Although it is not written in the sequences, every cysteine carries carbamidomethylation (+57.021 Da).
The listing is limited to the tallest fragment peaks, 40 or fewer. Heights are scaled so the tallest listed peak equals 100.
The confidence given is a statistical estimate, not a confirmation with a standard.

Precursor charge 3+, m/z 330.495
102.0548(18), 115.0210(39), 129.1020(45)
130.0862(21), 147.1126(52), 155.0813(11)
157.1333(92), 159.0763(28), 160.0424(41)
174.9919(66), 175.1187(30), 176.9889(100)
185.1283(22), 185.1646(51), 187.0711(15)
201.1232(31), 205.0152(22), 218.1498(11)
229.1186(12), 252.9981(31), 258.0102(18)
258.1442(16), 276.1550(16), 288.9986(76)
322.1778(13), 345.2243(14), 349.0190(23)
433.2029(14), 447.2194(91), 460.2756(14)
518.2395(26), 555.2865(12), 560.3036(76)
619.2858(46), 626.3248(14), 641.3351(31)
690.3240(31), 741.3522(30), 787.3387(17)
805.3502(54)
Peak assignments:
mz,ion
147.1126,y1
518.2395,y4
619.2858,y5
690.3240,y6
805.3502,y7
185.1283,b2
129.1020,y1-H2O
130.0862,y1-NH3
555.2865,y5-CH4SO
626.3248,y6-CH4SO
741.3522,y7-CH4SO
787.3387,y7-H2O
157.1333,a2
Best hit: ALDATHM[Oxidation]SK
Certainty: 0.98
Mods: oxidation on M7 | Molecular formula: C40H68N12O15S | Monoisotopic mass: 988.4648 Da | Cleavages seen: 5 of 8 | Stretches of unproven order: A1-L2, H6-S8

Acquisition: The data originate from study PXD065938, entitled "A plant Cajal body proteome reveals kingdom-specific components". The sample is from Nicotiana benthamiana. Sample conditions: material: leaf nuclear fractions and isolated Cajal bodies; extract: fluorescence-activated sorted nuclei and particles, crosslink reversed; method: label-free, Orbitrap Exploris 480, top20 HCD; pooled peak list. Proteolytic enzyme: trypsin. Processing: isotope clusters collapsed and converted to charge 1; other peaks left as measured.